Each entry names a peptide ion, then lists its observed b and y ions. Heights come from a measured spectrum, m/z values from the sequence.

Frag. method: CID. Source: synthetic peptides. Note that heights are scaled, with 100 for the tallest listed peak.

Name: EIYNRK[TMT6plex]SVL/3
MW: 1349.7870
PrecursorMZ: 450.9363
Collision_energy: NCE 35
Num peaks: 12
132.102 50 y1
231.170 40 y2
318.202 20 y3
338.234 30 y4++
406.197 20 b3
416.284 40 y5++
473.306 100 y6++
554.837 90 y7++
560.819 20 b7++
610.353 40 b8++
611.379 50 y8++
675.460 20 y4

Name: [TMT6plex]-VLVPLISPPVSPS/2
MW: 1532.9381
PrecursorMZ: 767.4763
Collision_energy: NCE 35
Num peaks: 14
290.135 16 y3
486.256 65 y5
541.391 1 b3
583.309 11 y6
638.444 94 b4
670.341 20 y7
751.528 8 b5
783.425 1 y8
864.612 18 b6
896.509 70 y9
951.644 18 b7
1048.697 100 b8
1244.818 22 b10
1331.850 63 b11

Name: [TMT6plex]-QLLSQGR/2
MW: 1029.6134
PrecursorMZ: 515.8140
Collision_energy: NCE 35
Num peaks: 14
175.119 25 y1
224.119 1 y4++
232.140 5 y2
337.203 1 y6++
358.229 78 b1
360.199 13 y3
447.231 36 y4
471.313 88 b2
560.315 53 y5
584.397 100 b3
671.429 60 b4
673.399 84 y6
799.488 38 b5
856.509 44 b6

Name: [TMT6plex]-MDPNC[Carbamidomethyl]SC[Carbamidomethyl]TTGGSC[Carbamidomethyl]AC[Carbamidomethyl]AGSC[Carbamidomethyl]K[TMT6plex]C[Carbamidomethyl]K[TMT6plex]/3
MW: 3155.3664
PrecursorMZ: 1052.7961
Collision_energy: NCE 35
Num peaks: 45
361.211 3 b1
376.276 3 y1
476.238 27 b2
527.301 2 y4++
536.306 3 y2
570.817 2 y5++
599.328 5 y6++
634.846 2 y7++
687.333 3 b4
714.862 3 y8++
750.380 4 y9++
830.396 5 y10++
847.364 3 b5
873.912 3 y11++
893.564 4 y3
902.422 5 y12++
930.933 14 y13++
934.396 3 b6
981.457 9 y14++
1031.981 17 y15++
1094.427 3 b7
1111.996 4 y16++
1140.627 4 y5
1155.512 4 y17++
1195.474 4 b8
1197.648 10 y6
1235.527 6 y18++
1268.686 5 y7
1292.549 2 y19++
1296.522 5 b9
1311.041 4 b20++
1341.075 100 y20++
1353.543 2 b10
1391.056 3 b21++
1398.589 6 y21++
1410.565 3 b11
1428.716 4 y8
1497.597 3 b12
1499.753 16 y9
1657.628 1 b13
1659.784 1 y10
1728.665 3 b14
1803.837 2 y12
1860.859 2 y13
1888.695 1 b15

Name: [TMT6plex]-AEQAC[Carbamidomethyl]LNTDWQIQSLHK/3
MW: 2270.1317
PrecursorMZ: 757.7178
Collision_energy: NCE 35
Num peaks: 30
284.172 8 y2
301.207 5 b1
397.256 5 y3
430.250 10 b2
484.288 23 y4
520.288 21 y8++
558.308 26 b3
577.801 10 y9++
612.346 33 y5
628.325 18 y10++
629.346 44 b4
685.347 18 y11++
725.430 100 y6
741.889 21 y12++
789.376 49 b5
821.904 10 y13++
853.489 28 y7
857.422 5 y14++
902.460 51 b6
921.452 3 y15++
985.973 8 y16++
1016.503 23 b7
1039.568 36 y8
1063.020 28 b16++
1117.551 13 b8
1154.595 18 y9
1232.578 36 b9
1255.643 10 y10
1369.686 8 y11
1418.657 5 b10

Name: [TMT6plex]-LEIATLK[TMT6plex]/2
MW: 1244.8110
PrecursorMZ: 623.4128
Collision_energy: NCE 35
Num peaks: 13
331.226 2 y4++
343.254 40 b1
376.276 60 y1
472.297 100 b2
489.360 29 y2
585.381 51 b3
590.407 40 y3
656.418 30 b4
661.445 68 y4
757.466 32 b5
774.529 73 y5
870.550 26 b6
903.571 66 y6

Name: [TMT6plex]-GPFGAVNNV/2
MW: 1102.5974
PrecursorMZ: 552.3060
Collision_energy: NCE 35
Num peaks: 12
232.129 11 y2
287.192 1 b1
346.172 33 y3
445.241 15 y4
516.278 4 y5
531.313 25 b3
573.299 7 y6
588.334 7 b4
659.371 52 b5
758.440 100 b6
872.483 29 b7
986.526 5 b8

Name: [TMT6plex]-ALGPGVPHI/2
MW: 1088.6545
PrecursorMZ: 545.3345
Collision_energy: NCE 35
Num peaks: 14
269.161 9 y2
301.207 2 b1
366.214 68 y3
414.291 4 b2
465.282 6 y4
471.313 5 b3
479.787 53 b8++
522.303 4 y5
619.356 2 y6
625.387 11 b5
676.378 2 y7
724.456 100 b6
789.462 1 y8
821.508 2 b7

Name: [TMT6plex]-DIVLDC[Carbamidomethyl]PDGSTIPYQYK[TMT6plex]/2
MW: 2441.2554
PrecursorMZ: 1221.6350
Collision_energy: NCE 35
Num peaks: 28
345.197 4 b1
376.276 3 y1
458.281 10 b2
539.339 8 y2
557.350 18 b3
667.398 6 y3
670.434 12 b4
785.461 67 b5
830.461 2 y4
927.514 100 y5
945.491 18 b6
1040.598 7 y6
1042.544 1 b7
1141.646 6 y7
1157.571 41 b8
1228.677 1 y8
1285.699 44 y9
1301.625 4 b10
1400.726 4 y10
1402.672 6 b11
1497.779 36 y11
1515.756 21 b12
1657.809 29 y12
1772.836 7 y13
1775.872 2 b14
1885.920 6 y14
1903.931 2 b15
1984.989 2 y15

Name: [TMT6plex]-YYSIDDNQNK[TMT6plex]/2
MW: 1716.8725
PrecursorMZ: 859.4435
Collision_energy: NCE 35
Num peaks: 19
376.276 12 y1
393.234 24 b1
490.319 10 y2
556.297 22 b2
618.377 8 y3
643.329 19 b3
663.330 2 y9++
732.420 100 y4
756.413 20 b4
847.447 43 y5
871.440 49 b5
962.474 26 y6
986.467 75 b6
1075.558 11 y7
1100.510 7 b7
1162.590 23 y8
1228.568 7 b8
1325.653 24 y9
1342.611 10 b9

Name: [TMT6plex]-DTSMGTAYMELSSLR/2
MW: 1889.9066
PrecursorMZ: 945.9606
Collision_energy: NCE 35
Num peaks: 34
288.203 4 y2
345.197 48 b1
375.235 4 y3
418.221 18 y7++
446.245 29 b2
462.267 13 y4
499.752 1 y8++
533.277 53 b3
535.271 3 y9++
575.351 83 y5
585.795 3 y10++
614.306 1 y11++
664.317 47 b4
704.394 21 y6
721.339 42 b5
723.342 3 y13++
773.866 4 y14++
822.386 65 b6
835.434 32 y7
893.424 100 b7
998.498 57 y8
1056.487 81 b8
1069.535 48 y9
1170.582 38 y10
1187.527 31 b9
1227.604 99 y11
1316.570 87 b10
1358.644 51 y12
1429.654 31 b11
1445.676 44 y13
1516.686 19 b12
1546.724 73 y14
1603.718 5 b13
1716.802 16 b14

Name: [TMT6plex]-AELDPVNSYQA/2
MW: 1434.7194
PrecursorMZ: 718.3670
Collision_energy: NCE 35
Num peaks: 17
218.114 10 y2
301.207 1 b1
381.177 10 y3
430.250 4 b2
468.209 9 y4
543.334 19 b3
582.252 25 y5
658.361 72 b4
681.320 1 y6
755.414 1 b5
778.373 37 y7
854.482 78 b6
893.400 8 y8
968.525 51 b7
1006.484 1 y9
1055.557 48 b8
1218.620 100 b9